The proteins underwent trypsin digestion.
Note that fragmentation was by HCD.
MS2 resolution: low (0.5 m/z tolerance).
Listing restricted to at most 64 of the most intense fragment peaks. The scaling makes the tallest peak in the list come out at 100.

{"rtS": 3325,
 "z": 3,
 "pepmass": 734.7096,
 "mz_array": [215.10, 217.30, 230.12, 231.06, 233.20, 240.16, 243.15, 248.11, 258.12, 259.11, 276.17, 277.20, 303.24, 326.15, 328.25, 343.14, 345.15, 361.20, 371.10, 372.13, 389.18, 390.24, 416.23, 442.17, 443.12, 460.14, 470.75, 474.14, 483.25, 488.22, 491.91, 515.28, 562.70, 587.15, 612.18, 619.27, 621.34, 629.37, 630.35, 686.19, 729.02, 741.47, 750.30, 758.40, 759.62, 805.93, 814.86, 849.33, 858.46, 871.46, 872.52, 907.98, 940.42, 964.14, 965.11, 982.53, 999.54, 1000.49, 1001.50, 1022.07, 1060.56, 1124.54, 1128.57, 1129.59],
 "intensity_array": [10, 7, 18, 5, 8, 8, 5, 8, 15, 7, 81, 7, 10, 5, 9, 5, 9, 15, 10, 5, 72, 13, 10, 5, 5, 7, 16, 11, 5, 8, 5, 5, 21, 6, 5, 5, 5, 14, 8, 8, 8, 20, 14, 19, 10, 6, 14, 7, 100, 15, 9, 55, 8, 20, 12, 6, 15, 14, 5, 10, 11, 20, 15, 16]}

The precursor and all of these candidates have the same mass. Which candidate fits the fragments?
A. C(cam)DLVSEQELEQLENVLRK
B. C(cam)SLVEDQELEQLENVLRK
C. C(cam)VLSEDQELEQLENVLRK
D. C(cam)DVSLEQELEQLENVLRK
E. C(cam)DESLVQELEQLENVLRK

C(cam)DLVSEQELEQLENVLRK, candidate A.

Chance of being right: 0.99
Interpreted peaks:
248.11	a2+
258.12	y4++ or b2-H2O+
276.17	b2+
303.24	y2+
361.20	a3+
371.10	b3-H2O+
389.18	b3+
390.24	b3+ M+1
416.23	y3+
460.14	a4+
488.22	b4+
515.28	y4+
621.34	y10++
629.37	y5+
686.19	b6-H2O+
729.02	parent-H2O+++
750.30	y12++
758.40	y6+
814.86	y13++
871.46	y7+
872.52	y7+ M+1
907.98	y15++
964.14	y16++
982.53	y8-NH3+
999.54	y8+
1128.57	y9+